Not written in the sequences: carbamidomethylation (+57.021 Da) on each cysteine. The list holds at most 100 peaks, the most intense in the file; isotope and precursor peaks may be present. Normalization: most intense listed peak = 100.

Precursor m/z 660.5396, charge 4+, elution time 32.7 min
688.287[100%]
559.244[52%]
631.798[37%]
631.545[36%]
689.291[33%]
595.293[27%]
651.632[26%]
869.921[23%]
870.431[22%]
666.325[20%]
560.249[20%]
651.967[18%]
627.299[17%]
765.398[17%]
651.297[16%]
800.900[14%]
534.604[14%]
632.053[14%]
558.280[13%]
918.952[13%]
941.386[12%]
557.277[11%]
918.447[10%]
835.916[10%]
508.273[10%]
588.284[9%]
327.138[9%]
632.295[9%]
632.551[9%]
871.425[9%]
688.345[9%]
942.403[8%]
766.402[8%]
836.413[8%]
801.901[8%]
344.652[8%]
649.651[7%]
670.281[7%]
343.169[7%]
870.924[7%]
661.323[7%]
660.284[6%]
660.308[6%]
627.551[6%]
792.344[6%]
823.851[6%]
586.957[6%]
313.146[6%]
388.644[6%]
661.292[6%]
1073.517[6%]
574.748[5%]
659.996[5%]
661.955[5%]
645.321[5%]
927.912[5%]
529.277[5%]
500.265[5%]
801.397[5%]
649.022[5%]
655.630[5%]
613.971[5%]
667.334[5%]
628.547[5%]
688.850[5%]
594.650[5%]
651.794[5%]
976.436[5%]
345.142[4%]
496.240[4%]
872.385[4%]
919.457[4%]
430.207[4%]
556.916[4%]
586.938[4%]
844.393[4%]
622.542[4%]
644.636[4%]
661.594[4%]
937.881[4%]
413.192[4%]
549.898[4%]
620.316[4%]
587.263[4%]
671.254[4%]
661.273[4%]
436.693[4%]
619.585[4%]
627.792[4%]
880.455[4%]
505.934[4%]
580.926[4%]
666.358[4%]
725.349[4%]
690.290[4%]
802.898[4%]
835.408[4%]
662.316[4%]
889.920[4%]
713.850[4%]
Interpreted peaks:
y5: 595.293
y6: 666.325
y7: 765.398
y9++: 508.273
y10++: 588.284
y12++: 688.345
y14++: 800.900
y16++: 927.912
y17++: 976.436
y17+++: 651.297
b3: 343.169
b4: 430.207
b5: 559.244
b6: 688.287
b6++: 344.652
b8: 872.385
b8++: 436.693
b16++: 937.881
y15-H3PO4++: 835.408
b6-H2O: 670.281
b6-NH3: 671.254
b9-H3PO4: 941.386
b5 isotope: 560.249
y17+++ isotope: 651.632
y17+++ 2nd isotope: 651.967
y6 isotope: 667.334
y12++ isotope: 688.850
b6 isotope: 689.291
b6 2nd isotope: 690.290
y7 isotope: 766.402
y14++ isotope: 801.397
y14++ 2nd isotope: 801.901
Leading candidate: RGESEEPSS(+79.97)PQSLCHLVAPGHER - fairly confident, 95%
Modified residues: phosphorylation on S9; Monoisotopic mass: 2638.1595 Da; Bonds covered: 13 of 22; Protein match: Nesprin-2 (SYNE2, Q8WXH0); Precursor neutral mass: 2638.129 Da

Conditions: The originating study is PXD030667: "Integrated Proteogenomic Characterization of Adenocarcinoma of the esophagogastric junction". The sample was prepared from Homo sapiens. The protease here was trypsin. MS/MS acquired on autoflex.